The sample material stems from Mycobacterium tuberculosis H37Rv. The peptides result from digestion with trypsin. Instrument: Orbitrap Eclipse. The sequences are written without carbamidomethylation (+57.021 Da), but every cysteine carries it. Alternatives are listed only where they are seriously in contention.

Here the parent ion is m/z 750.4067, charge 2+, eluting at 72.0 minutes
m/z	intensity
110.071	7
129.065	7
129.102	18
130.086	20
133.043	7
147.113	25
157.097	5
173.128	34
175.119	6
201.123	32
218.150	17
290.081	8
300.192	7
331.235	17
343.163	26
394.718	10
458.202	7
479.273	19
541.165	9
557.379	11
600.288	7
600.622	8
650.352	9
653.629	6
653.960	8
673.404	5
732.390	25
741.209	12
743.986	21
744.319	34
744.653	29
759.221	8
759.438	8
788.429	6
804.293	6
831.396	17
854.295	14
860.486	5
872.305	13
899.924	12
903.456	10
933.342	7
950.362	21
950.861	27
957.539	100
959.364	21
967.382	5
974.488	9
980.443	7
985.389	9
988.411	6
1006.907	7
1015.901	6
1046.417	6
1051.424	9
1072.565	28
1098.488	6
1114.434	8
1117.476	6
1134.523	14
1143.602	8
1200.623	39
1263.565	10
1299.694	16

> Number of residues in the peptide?
It contains 15 residues.

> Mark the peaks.
a2 at 173.128 | y1 at 175.119 | b2 at 201.123 | b3 at 300.192 | internal-VGAD at 343.163 | y9++ at 479.273 | y5 at 557.379 | y13++ at 650.352 | y7 at 759.438 | y8 at 860.486 | y9 at 957.539 | y10 at 1072.565 | y11 at 1143.602 | y12 at 1200.623 | y13 at 1299.694

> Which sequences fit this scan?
{"TVVGADPTSDIAVVR": 0.99}